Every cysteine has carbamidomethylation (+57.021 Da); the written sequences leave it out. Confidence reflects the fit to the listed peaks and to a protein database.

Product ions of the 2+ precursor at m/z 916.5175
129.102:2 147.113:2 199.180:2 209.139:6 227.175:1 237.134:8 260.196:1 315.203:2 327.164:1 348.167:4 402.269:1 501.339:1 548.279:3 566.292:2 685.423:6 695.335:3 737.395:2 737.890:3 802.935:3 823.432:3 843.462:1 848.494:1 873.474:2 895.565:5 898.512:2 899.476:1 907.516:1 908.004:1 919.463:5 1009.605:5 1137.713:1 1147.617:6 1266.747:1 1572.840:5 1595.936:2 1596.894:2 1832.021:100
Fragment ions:
mz,ion
147.113,y1
260.196,y2
501.339,y5
685.423,y7
895.565,y9
1009.605,y10
1137.713,y11
1266.747,y12
237.134,b2
566.292,b5
695.335,b6
823.432,b7
1147.617,b10
737.395,b14++
1572.840,b15
843.462,b16++
129.102,y1-H2O
348.167,b3-H2O
548.279,b5-H2O
919.463,b8-H2O
209.139,a2
907.516,precursor-H2O++
908.004,precursor-NH3++
1832.021,precursor
327.164,int PSAA
First choice: HVETVEKNPLPSAAVLK (99%)
Chemical formula: C82H138N22O25
Error: +0.1 ppm
Explained intensity: 89%
From protein: Thypedin (NEMVEDRAFT_v1g238389, A7RHW3)
Protein's organism: Nematostella vectensis
Order taken from the database: H1-V2, E3-V5, P9-L10, P11-S12

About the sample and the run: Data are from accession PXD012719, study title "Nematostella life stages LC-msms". Sample: Nematostella vectensis. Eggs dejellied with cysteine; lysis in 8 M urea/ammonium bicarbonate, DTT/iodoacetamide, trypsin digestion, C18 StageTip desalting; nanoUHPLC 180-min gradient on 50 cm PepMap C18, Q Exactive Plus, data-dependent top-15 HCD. Proteolysis: trypsin. Peaks come from MaxQuant's processed lists, in which most multiply charged fragments are given as 1+.